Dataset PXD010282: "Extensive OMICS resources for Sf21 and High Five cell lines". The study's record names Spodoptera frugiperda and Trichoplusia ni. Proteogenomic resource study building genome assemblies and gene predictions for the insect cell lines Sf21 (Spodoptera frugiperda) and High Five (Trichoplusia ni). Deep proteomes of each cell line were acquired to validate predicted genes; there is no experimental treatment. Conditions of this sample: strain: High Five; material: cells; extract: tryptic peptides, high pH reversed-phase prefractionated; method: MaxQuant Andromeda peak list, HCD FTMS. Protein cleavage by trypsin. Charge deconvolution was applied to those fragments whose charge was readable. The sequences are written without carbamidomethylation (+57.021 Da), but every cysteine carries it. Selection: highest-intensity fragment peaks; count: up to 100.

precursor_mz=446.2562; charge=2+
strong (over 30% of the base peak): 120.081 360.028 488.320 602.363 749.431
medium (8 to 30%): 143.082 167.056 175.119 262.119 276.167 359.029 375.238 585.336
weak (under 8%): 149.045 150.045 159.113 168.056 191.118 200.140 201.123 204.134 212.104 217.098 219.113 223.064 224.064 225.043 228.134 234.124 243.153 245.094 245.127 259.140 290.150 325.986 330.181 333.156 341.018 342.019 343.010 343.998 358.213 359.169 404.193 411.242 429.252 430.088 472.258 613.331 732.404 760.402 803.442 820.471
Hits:
#1 AAFNLVTR (almost certain)
Modifications: none
Monoisotopic mass: 890.4974 Da
Precursor error: +0.5 ppm
Intensity explained: 60%
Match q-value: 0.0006
From protein: ATP-dependent 6-phosphofructokinase (LOC113496310, A0A7E5VSY2)
Residues: 103-110
Organism: Trichoplusia ni
Observed mass: 890.498 Da
Order not fixed by the main ion series: none
Identified fragments:
- 120.08: imm. F
- 143.08: b2
- 175.12: y1
- 191.12: internal AF-CO
- 200.14: internal NL-CO
- 201.12: internal VT
- 219.11: internal AF
- 228.13: internal NL
- 234.12: internal FN-CO
- 259.14: y2-NH3
- 262.12: internal FN
- 276.17: y2
- 290.15: b3
- 333.16: internal AFN
- 358.21: y3-NH3
- 375.24: y3
- 404.19: b4
- 488.32: y4
- 585.34: y5-NH3
- 602.36: y5
- 732.40: y6-NH3
- 749.43: y6
- 803.44: y7-NH3
- 820.47: y7